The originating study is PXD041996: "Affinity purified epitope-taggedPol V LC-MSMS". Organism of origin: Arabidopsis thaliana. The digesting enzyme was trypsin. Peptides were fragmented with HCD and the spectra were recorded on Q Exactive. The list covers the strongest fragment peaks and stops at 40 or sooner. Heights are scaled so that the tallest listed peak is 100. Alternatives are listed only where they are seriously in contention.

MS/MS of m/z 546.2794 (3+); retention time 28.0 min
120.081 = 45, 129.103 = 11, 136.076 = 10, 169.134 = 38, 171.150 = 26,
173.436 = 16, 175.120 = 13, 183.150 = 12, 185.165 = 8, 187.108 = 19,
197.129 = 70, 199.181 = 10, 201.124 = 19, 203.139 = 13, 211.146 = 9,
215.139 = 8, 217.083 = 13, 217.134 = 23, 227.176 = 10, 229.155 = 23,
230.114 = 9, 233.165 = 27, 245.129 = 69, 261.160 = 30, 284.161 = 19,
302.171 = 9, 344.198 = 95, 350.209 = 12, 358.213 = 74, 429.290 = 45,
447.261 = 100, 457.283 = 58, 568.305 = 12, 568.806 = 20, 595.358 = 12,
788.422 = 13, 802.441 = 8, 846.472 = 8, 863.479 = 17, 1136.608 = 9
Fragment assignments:
ion	m/z
y1	175.120
y6	788.422
Ranking:
- LHEGPDTVEELLER (45%)